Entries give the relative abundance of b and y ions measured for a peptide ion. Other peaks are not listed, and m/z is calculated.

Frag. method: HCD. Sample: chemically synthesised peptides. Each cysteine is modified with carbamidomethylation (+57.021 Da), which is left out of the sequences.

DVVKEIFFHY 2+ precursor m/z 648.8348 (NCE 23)
182.081	2	y1
215.103	24	b2
314.171	13	b3
319.140	31	y2
442.266	4	b4
466.208	11	y3
492.253	19	y7++
541.787	43	y8++
558.298	100	b9++
571.309	12	b5
591.321	14	y9++
613.277	17	y4
684.393	15	b6
726.361	12	y5
831.461	9	b7
855.404	27	y6
978.529	28	b8
983.499	26	y7
1082.567	10	y8

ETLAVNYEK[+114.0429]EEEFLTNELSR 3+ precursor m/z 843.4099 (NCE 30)
175.119	8	y1
231.098	19	b2
262.151	15	y2
344.182	16	b3
375.235	15	y3
415.219	20	b4
504.278	14	y4
514.287	5	b5
618.321	35	y5
719.368	100	y6
804.897	14	y12++
832.452	54	y7
869.418	5	y13++
920.436	4	b8
950.950	13	y14++
955.955	2	b15++
979.521	51	y8
1007.971	17	y15++
1057.505	12	y16++
1077.497	3	b17++
1093.024	9	y17++
1108.563	31	y9
1149.566	5	y18++
1237.606	21	y10
1366.649	21	y11
1608.786	4	y12

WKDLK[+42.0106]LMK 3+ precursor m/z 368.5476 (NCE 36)
147.113	100	y1
278.153	73	y2
315.182	8	b2
391.237	44	y3
430.208	14	b3
543.293	7	b4
561.343	22	y4
674.427	9	y5
789.454	13	y6

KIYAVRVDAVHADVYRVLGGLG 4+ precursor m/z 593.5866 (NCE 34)
189.123	37	y2
242.186	13	b2
246.145	2	y3
303.166	7	y4
366.232	2	b6++
418.244	15	b11+++
441.923	3	b12+++
473.279	7	b8++
480.265	22	b13+++
508.798	10	b9++
558.332	27	b10++
619.676	12	b16+++
626.862	22	b11++
628.841	13	y12++
652.699	7	b17+++
656.366	10	y19+++
662.380	7	b12++
671.420	5	y7
690.393	8	b18+++
709.401	18	b19+++
710.720	38	y20+++
719.894	8	b13++
728.408	100	b20+++
748.415	28	y21+++
766.102	3	b21+++
769.428	3	b14++
771.407	2	y15++
834.483	17	y8
933.552	10	y9
945.552	5	b8
1016.589	5	b9
1048.579	18	y10
1092.108	5	b20++
1115.657	7	b10
1119.616	13	y11